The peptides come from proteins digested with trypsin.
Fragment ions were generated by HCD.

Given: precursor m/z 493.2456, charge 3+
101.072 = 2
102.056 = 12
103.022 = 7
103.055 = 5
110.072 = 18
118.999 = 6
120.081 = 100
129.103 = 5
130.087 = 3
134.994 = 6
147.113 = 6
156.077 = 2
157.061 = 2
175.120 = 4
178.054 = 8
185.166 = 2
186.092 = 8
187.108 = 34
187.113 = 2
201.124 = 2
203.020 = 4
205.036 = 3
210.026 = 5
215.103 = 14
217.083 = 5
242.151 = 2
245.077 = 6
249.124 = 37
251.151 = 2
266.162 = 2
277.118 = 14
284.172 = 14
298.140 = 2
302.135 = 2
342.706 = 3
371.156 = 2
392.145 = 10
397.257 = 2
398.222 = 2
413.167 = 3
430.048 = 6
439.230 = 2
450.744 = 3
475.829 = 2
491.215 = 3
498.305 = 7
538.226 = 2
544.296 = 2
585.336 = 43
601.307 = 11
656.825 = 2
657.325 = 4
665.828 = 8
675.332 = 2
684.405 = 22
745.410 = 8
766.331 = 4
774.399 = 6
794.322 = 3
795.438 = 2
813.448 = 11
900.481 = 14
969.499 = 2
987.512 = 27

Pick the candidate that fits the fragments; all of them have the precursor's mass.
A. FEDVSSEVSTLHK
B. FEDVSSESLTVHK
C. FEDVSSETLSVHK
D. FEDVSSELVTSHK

The answer is A.

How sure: 99%
Ion assignments: 102.056 is imm. E | 110.072 is imm. H | 120.081 is imm. F | 129.103 is y1-H2O | 130.087 is y1-NH3 | 147.113 is y1 | 187.108 is VS internal | 215.103 is DV internal | 217.083 is SE internal | 245.077 is ED internal | 249.124 is a2 | 251.151 is LH internal | 266.162 is y2-H2O | 277.118 is b2 | 284.172 is y2 | 302.135 is DVS internal | 342.706 is y6++ | 392.145 is b3 | 397.257 is y3 | 398.222 is y7-H2O++ | 439.230 is STLH internal | 450.744 is y8++ | 491.215 is b4 | 498.305 is y4 | 585.336 is y5 | 601.307 is y11++ | 656.825 is y12-H2O++ | 665.828 is y12++ | 684.405 is y6 | 766.331 is a7 | 794.322 is b7 | 795.438 is y7-H2O | 813.448 is y7 | 900.481 is y8 | 969.499 is y9-H2O | 987.512 is y9